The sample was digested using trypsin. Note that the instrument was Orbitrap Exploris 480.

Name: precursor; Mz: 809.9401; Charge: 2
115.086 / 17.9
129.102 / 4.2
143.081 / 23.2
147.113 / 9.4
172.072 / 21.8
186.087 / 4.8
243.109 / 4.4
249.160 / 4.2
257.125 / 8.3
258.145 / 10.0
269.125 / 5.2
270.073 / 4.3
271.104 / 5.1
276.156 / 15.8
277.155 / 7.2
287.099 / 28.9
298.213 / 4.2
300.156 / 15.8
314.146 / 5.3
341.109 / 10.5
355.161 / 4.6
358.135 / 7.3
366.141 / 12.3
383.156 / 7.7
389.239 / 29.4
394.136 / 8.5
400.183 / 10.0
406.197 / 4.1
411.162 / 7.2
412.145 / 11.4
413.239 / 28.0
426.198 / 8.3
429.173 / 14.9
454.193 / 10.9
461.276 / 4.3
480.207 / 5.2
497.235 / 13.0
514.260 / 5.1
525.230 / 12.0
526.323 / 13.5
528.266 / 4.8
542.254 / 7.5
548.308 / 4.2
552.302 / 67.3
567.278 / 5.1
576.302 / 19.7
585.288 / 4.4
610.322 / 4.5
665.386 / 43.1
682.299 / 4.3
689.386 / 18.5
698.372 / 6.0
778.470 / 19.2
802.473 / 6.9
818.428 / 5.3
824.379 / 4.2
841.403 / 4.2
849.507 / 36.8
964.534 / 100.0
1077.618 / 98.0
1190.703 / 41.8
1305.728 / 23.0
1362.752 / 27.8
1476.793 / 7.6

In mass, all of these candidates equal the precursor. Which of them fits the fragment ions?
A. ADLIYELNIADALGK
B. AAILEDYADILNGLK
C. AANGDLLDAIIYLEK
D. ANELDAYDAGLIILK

Answer: C, AANGDLLDAIIYLEK.

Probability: 99%
Fragment assignments:
147.113: y1
276.156: y2
389.239: y3
552.302: y4
665.386: y5
778.470: y6
849.507: y7
964.534: y8
1077.618: y9
1190.703: y10
1305.728: y11
1362.752: y12
1476.793: y13
143.081: b2
257.125: b3
314.146: b4
429.173: b5
542.254: b6
841.403: b9
129.102: y1-H2O
258.145: y2-H2O
411.162: b5-H2O
412.145: b5-NH3
525.230: b6-NH3
824.379: b9-NH3
115.086: a2
514.260: a6
172.072: int. NG
186.087: int. AN
243.109: int. ANG
249.160: int. IY-CO
277.155: int. IY
287.099: int. NGD
298.213: int. AII
300.156: int. LDA
358.135: int. ANGD
400.183: int. NGDL
406.197: int. YLE
413.239: int. LLDA
461.276: int. AIIY